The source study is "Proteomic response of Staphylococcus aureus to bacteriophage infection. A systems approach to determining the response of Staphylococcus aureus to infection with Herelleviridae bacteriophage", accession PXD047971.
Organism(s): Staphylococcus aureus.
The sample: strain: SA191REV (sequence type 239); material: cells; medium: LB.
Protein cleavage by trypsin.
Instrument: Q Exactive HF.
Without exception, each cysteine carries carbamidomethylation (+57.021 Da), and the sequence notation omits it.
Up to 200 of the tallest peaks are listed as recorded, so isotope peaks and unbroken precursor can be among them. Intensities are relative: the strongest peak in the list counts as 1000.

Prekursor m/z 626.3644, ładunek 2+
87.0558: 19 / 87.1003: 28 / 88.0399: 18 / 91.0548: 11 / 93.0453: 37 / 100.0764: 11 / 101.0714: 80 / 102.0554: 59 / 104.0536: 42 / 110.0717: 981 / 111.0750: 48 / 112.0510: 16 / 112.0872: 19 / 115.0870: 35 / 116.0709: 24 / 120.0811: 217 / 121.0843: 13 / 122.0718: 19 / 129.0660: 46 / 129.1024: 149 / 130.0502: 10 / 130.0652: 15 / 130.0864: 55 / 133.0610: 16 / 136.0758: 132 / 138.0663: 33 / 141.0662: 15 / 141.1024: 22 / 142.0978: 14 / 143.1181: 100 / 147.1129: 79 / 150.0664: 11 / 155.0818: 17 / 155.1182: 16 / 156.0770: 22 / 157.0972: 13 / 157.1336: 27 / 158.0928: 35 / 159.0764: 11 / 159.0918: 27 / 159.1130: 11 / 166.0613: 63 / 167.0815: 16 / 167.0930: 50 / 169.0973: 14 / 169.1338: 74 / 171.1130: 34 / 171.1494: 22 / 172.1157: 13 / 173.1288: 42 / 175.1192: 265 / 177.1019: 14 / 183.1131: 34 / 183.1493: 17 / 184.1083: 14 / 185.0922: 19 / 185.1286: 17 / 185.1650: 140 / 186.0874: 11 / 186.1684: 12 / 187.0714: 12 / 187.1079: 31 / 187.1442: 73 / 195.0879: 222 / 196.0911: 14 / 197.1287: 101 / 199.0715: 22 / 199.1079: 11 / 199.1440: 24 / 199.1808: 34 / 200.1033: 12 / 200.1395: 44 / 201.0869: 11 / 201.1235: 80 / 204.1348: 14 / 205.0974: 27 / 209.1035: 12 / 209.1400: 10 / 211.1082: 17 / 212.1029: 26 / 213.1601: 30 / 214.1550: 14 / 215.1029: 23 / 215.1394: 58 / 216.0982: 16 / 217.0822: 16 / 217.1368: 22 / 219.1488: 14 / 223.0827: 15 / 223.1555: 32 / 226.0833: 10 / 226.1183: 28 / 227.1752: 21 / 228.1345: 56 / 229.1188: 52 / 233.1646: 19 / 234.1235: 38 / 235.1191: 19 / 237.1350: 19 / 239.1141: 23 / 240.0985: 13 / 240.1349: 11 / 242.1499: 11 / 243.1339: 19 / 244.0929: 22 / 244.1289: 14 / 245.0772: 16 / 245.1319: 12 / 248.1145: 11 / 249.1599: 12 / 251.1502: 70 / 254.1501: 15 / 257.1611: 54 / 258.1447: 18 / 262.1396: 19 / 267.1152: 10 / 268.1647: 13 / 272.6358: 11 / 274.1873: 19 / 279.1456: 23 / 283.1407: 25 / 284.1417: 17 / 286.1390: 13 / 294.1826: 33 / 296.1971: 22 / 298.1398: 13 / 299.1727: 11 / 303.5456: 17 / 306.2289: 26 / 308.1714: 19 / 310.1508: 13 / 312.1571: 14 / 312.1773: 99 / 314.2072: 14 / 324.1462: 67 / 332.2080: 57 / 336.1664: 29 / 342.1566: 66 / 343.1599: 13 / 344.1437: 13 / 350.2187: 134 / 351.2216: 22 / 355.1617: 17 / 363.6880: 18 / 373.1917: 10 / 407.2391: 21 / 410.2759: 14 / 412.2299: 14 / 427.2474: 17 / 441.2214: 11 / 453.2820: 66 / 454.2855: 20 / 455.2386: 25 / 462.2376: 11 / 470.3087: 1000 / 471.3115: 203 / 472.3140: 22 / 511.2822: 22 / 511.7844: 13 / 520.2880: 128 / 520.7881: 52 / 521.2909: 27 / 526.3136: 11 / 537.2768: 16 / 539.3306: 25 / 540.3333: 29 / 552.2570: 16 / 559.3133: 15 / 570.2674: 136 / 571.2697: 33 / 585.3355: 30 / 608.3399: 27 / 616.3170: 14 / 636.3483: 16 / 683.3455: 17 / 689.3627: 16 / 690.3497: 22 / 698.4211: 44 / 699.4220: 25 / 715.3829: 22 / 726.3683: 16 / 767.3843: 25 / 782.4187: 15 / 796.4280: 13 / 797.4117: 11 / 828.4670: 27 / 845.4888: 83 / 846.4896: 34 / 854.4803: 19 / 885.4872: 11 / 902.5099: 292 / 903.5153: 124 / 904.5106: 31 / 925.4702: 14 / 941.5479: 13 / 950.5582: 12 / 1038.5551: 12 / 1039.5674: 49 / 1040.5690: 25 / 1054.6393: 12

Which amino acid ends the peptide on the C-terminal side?
Arginine, i.e. R.

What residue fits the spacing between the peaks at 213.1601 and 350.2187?
It works out to 137.0586, which fits histidine (H) (residue mass 137.0589).

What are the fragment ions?
175.1192	y1
274.1873	y2
470.3087	y4
585.3355	y5
698.4211	y6
845.4888	y7
902.5099	y8
1039.5674	y9
520.2880	y9++
213.1601	b2
350.2187	b3
407.2391	b4
782.4187	b7
158.0928	y1-NH3
257.1611	y2-NH3
453.2820	y4-NH3
828.4670	y7-NH3
885.4872	y8-NH3
511.2822	y9-H2O++
332.2080	b3-H2O
185.1650	a2
167.0930	internal-HG-CO
169.1338	internal-PV-CO
171.1494	internal-VV-CO
177.1019	internal-GF-CO
195.0879	internal-HG
197.1287	internal-PV
199.1440	internal-VV
201.1235	internal-LD-CO
205.0974	internal-GF
223.1555	internal-IH-CO
229.1188	internal-LD
251.1502	internal-IH
296.1971	internal-PVV
308.1714	internal-IHG
312.1571	internal-DPV
342.1566	internal-HGF
455.2386	internal-IHGF
88.0399	immonium D
110.0717	immonium H
112.0872	immonium R-NH3
120.0811	immonium F
111.0750	immonium H isotope
121.0843	immonium F isotope
186.1684	a2 isotope
196.0911	internal-HG isotope
343.1599	internal-HGF isotope
351.2216	b3 isotope
454.2855	y4-NH3 isotope
471.3115	y4 isotope
472.3140	y4 2nd isotope
511.7844	y9-H2O++ isotope
520.7881	y9++ isotope
521.2909	y9++ 2nd isotope
699.4220	y6 isotope
846.4896	y7 isotope
903.5153	y8 isotope
904.5106	y8 2nd isotope
1040.5690	y9 isotope

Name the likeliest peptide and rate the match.
VIHGFLDPVVR
Match confidence: 99%
Not ruled out: none found

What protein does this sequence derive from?
Fe-S cluster assembly protein SufD (sufD, A0A6G4IRD7), residues 404 to 414 (other genes whose proteins hold it: 2).